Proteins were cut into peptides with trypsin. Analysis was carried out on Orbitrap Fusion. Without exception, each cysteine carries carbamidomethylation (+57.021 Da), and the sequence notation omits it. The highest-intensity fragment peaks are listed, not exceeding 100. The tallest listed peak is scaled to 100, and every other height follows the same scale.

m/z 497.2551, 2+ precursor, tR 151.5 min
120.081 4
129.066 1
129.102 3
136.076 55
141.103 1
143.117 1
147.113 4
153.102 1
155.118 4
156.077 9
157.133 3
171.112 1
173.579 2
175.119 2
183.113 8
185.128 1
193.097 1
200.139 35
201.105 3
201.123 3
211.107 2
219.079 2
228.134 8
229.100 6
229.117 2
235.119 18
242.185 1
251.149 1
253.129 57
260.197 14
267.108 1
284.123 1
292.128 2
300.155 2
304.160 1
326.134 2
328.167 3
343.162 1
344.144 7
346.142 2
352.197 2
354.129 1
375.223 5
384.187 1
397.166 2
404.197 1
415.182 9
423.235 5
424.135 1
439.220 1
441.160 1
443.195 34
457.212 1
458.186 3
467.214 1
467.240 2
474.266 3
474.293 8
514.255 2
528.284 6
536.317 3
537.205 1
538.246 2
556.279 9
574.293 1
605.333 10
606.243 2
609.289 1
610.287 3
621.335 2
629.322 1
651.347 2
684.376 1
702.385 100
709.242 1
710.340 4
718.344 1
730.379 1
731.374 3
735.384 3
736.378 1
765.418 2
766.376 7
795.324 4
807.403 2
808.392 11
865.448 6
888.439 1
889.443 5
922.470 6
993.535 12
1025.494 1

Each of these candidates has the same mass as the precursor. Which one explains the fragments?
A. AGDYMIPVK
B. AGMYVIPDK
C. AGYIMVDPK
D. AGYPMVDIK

AGYPMVDIK (D).

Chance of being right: 0.99
Annotation: b2+ = 129.066, y1-H2O+ = 129.102, Y immonium = 136.076, y1+ = 147.113, y2-H2O+ = 242.185, y2+ = 260.197, b3+ = 292.128, PMV internal = 328.167, MVD internal = 346.142, y3+ = 375.223, PMVD internal = 443.195, y4+ = 474.293, PMVDI internal = 556.279, y5+ = 605.333, y6-H2O+ = 684.376, y6+ = 702.385, y7+ = 865.448, y8+ = 922.470